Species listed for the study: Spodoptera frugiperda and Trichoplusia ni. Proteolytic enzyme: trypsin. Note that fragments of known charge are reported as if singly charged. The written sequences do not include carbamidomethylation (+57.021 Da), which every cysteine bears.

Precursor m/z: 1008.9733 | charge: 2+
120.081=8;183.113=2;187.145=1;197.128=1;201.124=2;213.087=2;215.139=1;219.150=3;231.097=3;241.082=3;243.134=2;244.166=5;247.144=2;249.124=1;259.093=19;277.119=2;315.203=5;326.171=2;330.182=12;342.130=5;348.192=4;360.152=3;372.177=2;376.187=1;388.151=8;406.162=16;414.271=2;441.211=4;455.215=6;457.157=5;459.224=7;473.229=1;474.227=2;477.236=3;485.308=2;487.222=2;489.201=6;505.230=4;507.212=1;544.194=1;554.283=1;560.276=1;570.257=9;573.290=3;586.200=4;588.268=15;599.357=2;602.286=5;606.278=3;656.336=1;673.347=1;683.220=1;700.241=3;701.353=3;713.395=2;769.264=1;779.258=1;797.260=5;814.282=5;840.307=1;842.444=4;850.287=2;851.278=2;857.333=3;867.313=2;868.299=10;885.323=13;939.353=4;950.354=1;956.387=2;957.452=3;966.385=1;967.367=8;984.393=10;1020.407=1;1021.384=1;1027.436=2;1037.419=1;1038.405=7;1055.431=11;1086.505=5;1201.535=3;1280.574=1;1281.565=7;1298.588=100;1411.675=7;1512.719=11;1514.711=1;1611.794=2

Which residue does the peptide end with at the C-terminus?
That is lysine (K).

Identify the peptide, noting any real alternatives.
EEFVTIPDEDENNAVAPK
Estimated confidence: very high

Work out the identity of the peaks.
120.081 imm F | 183.113 internal VT-H2O | 187.145 internal TI-CO | 197.128 internal TI-H2O | 201.124 internal VT | 213.087 internal PD | 215.139 internal TI | 219.150 internal FV-CO | 231.097 a2 | 241.082 b2-H2O | 244.166 y2 | 247.144 internal FV | 249.124 internal EF-CO | 259.093 b2 | 277.119 internal EF | 315.203 y3 | 326.171 internal IPD | 330.182 internal FVT-H2O | 342.130 internal PDE | 348.192 internal FVT | 376.187 internal EFV | 388.151 b3-H2O | 406.162 b3 | 414.271 y4 | 455.215 internal IPDE | 457.157 internal PDED | 477.236 a4 | 485.308 y5 | 487.222 b4-H2O | 505.230 b4 | 586.200 internal PDEDE | 588.268 b5-H2O | 599.357 y6 | 606.278 b5 | 700.241 internal PDEDEN | 701.353 b6-H2O | 713.395 y7 | 842.444 y8 | 1086.505 y10 | 1201.535 y11 | 1280.574 y12-H2O | 1281.565 y12-NH3 | 1298.588 y12 | 1411.675 y13 | 1512.719 y14 | 1611.794 y15

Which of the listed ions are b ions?
b2, b3, b4 and b5.